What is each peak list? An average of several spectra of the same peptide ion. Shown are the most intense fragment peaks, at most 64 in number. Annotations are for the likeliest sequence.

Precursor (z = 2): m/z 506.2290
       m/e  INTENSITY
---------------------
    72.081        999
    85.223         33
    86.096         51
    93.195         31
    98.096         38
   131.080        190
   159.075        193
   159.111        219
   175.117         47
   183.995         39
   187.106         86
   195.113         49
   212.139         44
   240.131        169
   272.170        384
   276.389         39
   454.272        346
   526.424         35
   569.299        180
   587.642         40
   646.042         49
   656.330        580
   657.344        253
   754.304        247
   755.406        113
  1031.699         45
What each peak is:
175.12 y1+ +R
272.17 y2+ +P
754.30 y6+
159.08 b2+ +AS
454.27 y4-H3PO4+
569.30 y5-H3PO4+
656.33 y6-H3PO4+
755.41 y7-H3PO4+
240.13 b3-H2O+
131.08 a2+
159.11 internal SV-CO
187.11 internal SV
72.08 imm V
86.10 imm L/I
657.34 y6-H3PO4+ isotope
Ranking: {"ASVSDLS(ph)PR": "99%"}
Bond coverage: 4 of 8
Taxon: Mus musculus
Order taken from the database: A1-S2, S4-S7

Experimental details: This sample is of Mus musculus origin. Peptide fragmentation: HCD.